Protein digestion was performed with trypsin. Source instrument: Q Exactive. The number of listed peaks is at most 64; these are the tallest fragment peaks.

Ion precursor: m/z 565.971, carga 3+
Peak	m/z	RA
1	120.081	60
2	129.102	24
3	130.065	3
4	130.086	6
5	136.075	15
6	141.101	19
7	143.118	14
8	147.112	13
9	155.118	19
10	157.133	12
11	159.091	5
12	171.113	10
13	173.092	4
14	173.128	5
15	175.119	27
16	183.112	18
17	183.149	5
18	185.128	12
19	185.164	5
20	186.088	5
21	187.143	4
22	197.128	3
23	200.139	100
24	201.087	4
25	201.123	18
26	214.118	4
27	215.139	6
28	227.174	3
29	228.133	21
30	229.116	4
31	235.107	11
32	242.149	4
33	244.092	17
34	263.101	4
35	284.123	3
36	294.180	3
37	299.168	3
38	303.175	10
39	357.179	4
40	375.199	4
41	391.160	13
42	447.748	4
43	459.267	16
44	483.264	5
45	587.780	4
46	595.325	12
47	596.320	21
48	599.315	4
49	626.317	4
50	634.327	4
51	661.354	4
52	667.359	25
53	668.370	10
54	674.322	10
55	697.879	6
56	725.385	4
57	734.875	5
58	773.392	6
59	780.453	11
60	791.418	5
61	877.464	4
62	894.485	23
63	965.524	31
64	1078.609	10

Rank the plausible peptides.
NIFDQIANLAHGVQR
Probability: 99%

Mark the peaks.
120.081 F immonium, 157.133 int. IA-28, 175.119 y1, 185.128 int. IA, 186.088 int. AN, 200.139 a2, 228.133 b2, 235.107 int. FD-28, 242.149 int. QI, 244.092 int. DQ, 263.101 int. FD, 299.168 int. IAN, 303.175 y2, 375.199 b3, 391.160 int. FDQ, 447.748 y8^2+, 459.267 y4, 483.264 y9^2+, 595.325 y11-17^2+, 596.320 y5, 661.354 y12^2+, 667.359 y6, 734.875 y13^2+, 780.453 y7, 791.418 y14^2+, 877.464 y8-17, 894.485 y8, 965.524 y9, 1078.609 y10

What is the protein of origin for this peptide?
Calponin-homology (CH) domain-containing protein (PANT1444_LOCUS3014, A0A7S0E3N6), residues 46 to 60.